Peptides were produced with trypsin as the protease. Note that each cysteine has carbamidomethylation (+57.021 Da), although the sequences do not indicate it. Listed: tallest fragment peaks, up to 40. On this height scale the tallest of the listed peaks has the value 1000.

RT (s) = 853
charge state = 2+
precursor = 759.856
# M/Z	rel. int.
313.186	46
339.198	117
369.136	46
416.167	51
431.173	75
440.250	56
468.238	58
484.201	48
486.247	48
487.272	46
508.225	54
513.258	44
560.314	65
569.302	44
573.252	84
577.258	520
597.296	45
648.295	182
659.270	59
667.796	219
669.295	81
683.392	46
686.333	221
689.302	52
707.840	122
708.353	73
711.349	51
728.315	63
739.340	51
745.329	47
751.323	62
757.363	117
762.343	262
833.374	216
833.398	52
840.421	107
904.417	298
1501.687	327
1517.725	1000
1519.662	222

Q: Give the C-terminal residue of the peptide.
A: That is lysine (K).

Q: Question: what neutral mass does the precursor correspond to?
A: Using (m/z − 1.00728) × 2, the mass is 1517.697 Da.

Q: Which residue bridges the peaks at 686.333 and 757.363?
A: Gap: 71.030 | Match: alanine (A) | Residue mass: 71.037

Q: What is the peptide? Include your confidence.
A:
1. ALTAEEAANAPEGM[Oxidation]K - 98%

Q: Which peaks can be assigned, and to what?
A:
mz,ion
339.198,b4-H2O
431.173,int. TAEE
468.238,b5-H2O
486.247,b5
508.225,y10-H2O++
513.258,y5-CH4SO
573.252,y11-NH3++
577.258,y5
597.296,b6-H2O
648.295,y6
659.270,y13-NH3++
667.796,y13++
686.333,b7
739.340,b8-H2O
745.329,y7-NH3
751.323,parent-NH3++
757.363,b8
762.343,y7
833.374,y8
904.417,y9

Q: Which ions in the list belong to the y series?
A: y5, y6, y7, y8, y9 and y13.

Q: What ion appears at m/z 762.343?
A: m/z 762.343 is labelled y7, which refers to the last 7 residues (NAPEGMK), charge 1+.

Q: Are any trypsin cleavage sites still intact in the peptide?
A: None.

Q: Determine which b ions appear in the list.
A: b5, b7 and b8.